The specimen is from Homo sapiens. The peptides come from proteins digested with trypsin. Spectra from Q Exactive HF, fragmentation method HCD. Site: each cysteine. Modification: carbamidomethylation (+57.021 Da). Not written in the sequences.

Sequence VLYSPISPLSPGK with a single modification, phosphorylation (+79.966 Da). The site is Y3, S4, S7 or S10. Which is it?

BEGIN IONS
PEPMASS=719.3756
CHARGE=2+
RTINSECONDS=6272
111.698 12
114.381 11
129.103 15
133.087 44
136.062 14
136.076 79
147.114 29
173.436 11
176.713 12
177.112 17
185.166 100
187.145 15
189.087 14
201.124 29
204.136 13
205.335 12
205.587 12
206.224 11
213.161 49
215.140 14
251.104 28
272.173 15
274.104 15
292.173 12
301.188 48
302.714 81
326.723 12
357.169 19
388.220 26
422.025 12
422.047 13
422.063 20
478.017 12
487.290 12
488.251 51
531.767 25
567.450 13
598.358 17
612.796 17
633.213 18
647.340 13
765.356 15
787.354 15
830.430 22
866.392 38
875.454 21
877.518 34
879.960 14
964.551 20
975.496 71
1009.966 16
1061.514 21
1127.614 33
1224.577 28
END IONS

Modification at S7 explains y9²⁺ at 488.251, y7 at 765.356 and y9 at 975.496; modification at S4 does not. y4 at 388.220 and y6 at 598.358: consistent with S7, not with S10. y9²⁺ at 488.251, y10²⁺ at 531.767 and y9 at 975.496 will fit S7 but will not fit Y3. The modification is located at S7, i.e. VLYSPIS(+79.97)PLSPGK.

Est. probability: 0.99
Identified fragments: y1-H2O (129.103); imm Y (136.076); y1 (147.114); a2 (185.166); int LS (201.124); y2 (204.136); b2 (213.161); int YS (251.104); y3 (301.188); y4 (388.220); y9²⁺ (488.251); y10²⁺ (531.767); y6 (598.358); y7 (765.356); y9-H3PO4 (877.518); y10-H3PO4 (964.551); y9 (975.496); y11-H3PO4 (1127.614)